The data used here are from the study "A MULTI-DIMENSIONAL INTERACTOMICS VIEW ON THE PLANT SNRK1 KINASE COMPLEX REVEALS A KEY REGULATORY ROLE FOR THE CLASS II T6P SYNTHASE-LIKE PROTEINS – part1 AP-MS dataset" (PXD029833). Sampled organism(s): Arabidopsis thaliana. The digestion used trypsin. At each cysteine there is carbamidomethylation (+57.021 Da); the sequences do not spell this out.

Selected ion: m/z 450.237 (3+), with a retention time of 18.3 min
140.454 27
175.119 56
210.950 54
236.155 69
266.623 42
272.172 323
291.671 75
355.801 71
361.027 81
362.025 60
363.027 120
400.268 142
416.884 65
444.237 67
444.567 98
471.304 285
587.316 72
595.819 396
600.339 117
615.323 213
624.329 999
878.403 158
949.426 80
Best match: TGFREGTEAKPR
ID confidence: 0.99
Mods: none
Formula: C57H93N19O19
Share of listed intensity explained: 76%
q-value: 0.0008
Residues the ladder does not order: F3-R4, E5-E8
Peak annotations: 175.119 is y1; 236.155 is y4(2+); 272.172 is y2; 291.671 is y5-H2O(2+); 400.268 is y3; 444.237 is y8(2+); 471.304 is y4; 595.819 is y10(2+); 615.323 is y11-H2O(2+); 624.329 is y11(2+); 878.403 is b8